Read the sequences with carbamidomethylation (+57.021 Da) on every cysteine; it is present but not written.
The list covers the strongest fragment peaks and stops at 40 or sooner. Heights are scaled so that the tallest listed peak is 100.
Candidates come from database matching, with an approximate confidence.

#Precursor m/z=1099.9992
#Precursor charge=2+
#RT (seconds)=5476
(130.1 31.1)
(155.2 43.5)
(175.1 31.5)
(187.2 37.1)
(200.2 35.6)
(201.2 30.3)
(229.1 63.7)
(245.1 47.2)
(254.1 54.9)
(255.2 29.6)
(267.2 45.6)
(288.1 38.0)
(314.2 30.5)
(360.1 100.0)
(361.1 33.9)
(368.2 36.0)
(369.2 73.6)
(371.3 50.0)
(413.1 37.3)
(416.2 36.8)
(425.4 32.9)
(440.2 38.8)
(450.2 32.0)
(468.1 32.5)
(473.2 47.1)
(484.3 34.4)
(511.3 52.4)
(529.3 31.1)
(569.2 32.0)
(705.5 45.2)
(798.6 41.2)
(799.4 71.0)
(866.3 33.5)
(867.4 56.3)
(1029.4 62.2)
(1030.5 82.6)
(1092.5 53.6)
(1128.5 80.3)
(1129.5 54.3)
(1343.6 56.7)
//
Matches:
* IDEDMPGVDVVYSSEFSGPR, strong, 90%
Modifications: none | Theoretical neutral mass: 2197.9838 Da | Precursor error: +0.0 ppm | Explained intensity: 27% | Bond coverage: 8 of 19 | Protein: HAD-superfamily hydrolase, subfamily IIA (MSMEI_0846, I7G2K2) | Protein positions: 96-115 | Protein's organism: Mycolicibacterium smegmatis | Residues whose order the peaks leave open: I1-D2, E3-D4, P6-V10, S13-F16, S17-P19
What each peak is: y1 (175.1), b2 (229.1), y2-H2O (254.1), y4 (416.2), b4 (473.2), y15++ (798.6), y8 (866.3), y9 (1029.4), y10 (1128.5), y10 M+1 (1129.5)

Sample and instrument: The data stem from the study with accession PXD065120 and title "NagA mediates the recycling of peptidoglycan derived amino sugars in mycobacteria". The sample is from Mycolicibacterium smegmatis. Proteins were digested with trypsin. The instrument in this experiment was Orbitrap Fusion. Fragments were measured at unit resolution, so match them within 0.5 m/z.